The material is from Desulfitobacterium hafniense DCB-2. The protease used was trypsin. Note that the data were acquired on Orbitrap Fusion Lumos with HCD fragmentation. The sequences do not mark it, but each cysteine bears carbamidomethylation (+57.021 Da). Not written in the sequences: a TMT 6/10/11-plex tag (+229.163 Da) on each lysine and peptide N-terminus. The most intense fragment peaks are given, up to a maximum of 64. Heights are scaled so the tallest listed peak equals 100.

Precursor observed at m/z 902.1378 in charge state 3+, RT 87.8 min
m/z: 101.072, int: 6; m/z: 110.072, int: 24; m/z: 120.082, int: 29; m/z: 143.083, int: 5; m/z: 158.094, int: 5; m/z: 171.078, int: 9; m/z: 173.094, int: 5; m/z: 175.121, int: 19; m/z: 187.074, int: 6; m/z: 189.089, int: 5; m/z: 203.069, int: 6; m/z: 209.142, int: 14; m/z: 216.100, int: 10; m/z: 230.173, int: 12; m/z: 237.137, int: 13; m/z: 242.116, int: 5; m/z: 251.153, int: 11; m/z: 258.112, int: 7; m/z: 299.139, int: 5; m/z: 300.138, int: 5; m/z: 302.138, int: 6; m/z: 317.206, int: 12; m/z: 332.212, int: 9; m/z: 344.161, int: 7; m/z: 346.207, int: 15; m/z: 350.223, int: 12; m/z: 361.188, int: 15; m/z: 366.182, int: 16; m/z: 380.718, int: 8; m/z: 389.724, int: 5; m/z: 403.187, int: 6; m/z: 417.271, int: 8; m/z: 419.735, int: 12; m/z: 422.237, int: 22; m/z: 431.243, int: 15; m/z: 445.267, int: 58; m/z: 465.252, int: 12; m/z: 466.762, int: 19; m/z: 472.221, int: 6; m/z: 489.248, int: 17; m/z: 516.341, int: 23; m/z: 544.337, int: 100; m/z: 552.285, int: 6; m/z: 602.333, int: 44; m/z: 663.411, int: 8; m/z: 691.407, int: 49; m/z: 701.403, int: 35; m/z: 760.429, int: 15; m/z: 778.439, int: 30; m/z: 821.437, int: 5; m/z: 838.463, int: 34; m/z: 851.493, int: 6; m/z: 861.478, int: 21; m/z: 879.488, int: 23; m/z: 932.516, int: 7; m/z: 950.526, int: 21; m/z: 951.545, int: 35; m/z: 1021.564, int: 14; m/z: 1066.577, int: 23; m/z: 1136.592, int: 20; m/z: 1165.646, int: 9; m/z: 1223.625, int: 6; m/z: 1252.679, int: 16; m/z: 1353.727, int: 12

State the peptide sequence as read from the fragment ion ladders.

A precursor at m/z 902.1378 with charge 3+ means a neutral mass of 2703.392 Da.

y series, C-terminal end first, starting from the mass of water plus a proton (19.018):
y1 175.121: +156.103 = R
y(n) 361.188: +186.067 = a gap, perhaps W, or A + D, or E + G
y(n) 489.248: +128.060 = Q
y(n) 602.333: +113.085 = L/I
y(n) 701.403: +99.070 = V
y(n) 838.463: +137.060 = H
y(n) 951.545: +113.082 = L/I
y(n) 1066.577: +115.032 = D
y(n) 1165.646: +99.069 = V
y(n) 1252.679: +87.033 = S
y(n) 1353.727: +101.048 = T
MH+ minus the last y ion: 1350.67 = a gap, left open

The b ions, taken from the N-terminus, build up from a proton (1.007):
b1 317.206: +316.199 = S with the terminal +229.16
b2 445.267: +128.061 = Q
b3 544.337: +99.070 = V
b4 691.407: +147.070 = F
b5 778.439: +87.032 = S
b6 879.488: +101.049 = T
b7 950.526: +71.038 = A
b8 1021.564: +71.038 = A
b9 1136.592: +115.028 = D
b10 1223.625: +87.033 = S

The complement of y 1353.727 lies 128.05 from b 1223.625: Q

What the steps support is SQVFSTAADSQTSVDLHVLQ<186.067>R; they leave the rest open. Leu and Ile weigh the same, so both are written L.

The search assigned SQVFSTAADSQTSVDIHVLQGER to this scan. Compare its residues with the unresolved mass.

Gap 186.067 -> GE (186.064)
Total: 2703.367 Da calculated, 2703.392 Da from the precursor.

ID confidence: 99%
Ion assignments: 175.121 y1 | 361.188 y3 | 489.248 y4 | 602.333 y5 | 701.403 y6 | 838.463 y7 | 419.735 y7++ | 951.545 y8 | 1066.577 y9 | 1165.646 y10 | 1252.679 y11 | 1353.727 y12 | 317.206 b1 | 445.267 b2 | 544.337 b3 | 691.407 b4 | 778.439 b5 | 879.488 b6 | 950.526 b7 | 1021.564 b8 | 1136.592 b9 | 1223.625 b10 | 158.094 y1-NH3 | 344.161 y3-NH3 | 472.221 y4-NH3 | 821.437 y7-NH3 | 760.429 b5-H2O | 861.478 b6-H2O | 932.516 b7-H2O | 417.271 a2 | 516.341 a3 | 663.411 a4 | 851.493 a6 | 143.083 internal-AA | 171.078 internal-ST-H2O | 173.094 internal-TA | 187.074 internal-AD | 189.089 internal-ST | 203.069 internal-DS | 209.142 internal-HV-CO | 216.100 internal-SQ | 237.137 internal-HV | 251.153 internal-IH | 258.112 internal-AAD | 302.138 internal-SVD | 350.223 internal-IHV | 366.182 internal-DIH | 403.187 internal-TSVD | 465.252 internal-VDIH | 101.072 imm(Q) | 110.072 imm(H) | 120.082 imm(F) | 230.173 cleaved tag